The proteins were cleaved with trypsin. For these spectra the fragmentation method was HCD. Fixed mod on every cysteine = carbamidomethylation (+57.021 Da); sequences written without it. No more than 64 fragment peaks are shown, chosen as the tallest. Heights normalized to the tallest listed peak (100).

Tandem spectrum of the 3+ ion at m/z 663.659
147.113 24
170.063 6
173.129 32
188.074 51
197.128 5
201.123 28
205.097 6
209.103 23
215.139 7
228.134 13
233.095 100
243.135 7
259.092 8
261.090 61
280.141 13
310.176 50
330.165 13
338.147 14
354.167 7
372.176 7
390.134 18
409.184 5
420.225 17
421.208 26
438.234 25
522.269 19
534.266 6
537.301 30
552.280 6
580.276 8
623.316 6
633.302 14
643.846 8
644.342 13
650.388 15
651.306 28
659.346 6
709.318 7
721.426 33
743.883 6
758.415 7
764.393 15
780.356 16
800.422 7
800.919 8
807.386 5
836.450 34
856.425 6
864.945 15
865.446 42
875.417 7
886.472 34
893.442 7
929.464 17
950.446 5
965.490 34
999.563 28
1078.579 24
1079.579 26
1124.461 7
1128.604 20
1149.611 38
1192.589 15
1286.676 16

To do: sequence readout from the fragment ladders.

The precursor at m/z 663.659 with charge 3+ has a neutral mass of 1987.955 Da.

With water plus a proton (19.018) as the starting point, the y ladder from the C-terminus reads:
y1 147.113: +128.095 = K
y2 310.176: +163.063 = Y
y3 438.234: +128.058 = Q
y4 537.301: +99.067 = V
y5 650.388: +113.087 = L/I
y6 721.426: +71.038 = A
y7 836.450: +115.024 = possibly D
y8 965.490: +129.040 = E
y9 1078.579: +113.089 = L/I
y10 1149.611: +71.032 = A
y11 1286.676: +137.065 = H
Step from the last y ion to MH+: 702.29 = a gap that this step does not resolve

b ions: N-terminus first, starting mass one proton (1.007):
b2 261.090: +260.083 = a gap that fits E + M (order open)
b3 390.134: +129.044 = E

Between the cleavages of b 390.134 and y 1286.676, by the precursor mass: 313.16 = a gap that this step does not resolve

Reading, N- to C-terminus: (260.083 Da)E(313.16 Da)HALE(115.024 Da)ALVQYK (unresolved stretches are given as masses). Leu and Ile weigh the same, so both are written L.

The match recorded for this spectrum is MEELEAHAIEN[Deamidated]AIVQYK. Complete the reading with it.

260.083: ME, 260.083 by calculation
313.16: LEA, 313.164 by calculation
115.024: N[Deamidated], 115.027 by calculation
Its calculated mass is 1987.956 Da, and the precursor gives 1987.955.

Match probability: 0.99
Ions assigned:
233.095 → a2
261.090 → b2
310.176 → y2
1149.611 → y10
965.490 → y8
836.450 → y7
721.426 → y6
537.301 → y4
421.208 → y3-NH3
1079.579 → y9 iso1
438.234 → y3
147.113 → y1
1078.579 → y9
209.103 → int. AH
390.134 → b3
420.225 → y3-H2O
929.464 → y16++
1286.676 → y11
650.388 → y5
864.945 → y15++
338.147 → int. EAH
228.134 → int. VQ
280.141 → int. AHA
259.092 → int. EE
643.846 → y11++
800.919 → y14++ iso1
800.422 → y14++
372.176 → int. EEL
354.167 → int. EEL-H2O
243.135 → int. EL
215.139 → int. EL-CO
743.883 → y13++
856.425 → y15-NH3++
409.184 → int. EAHA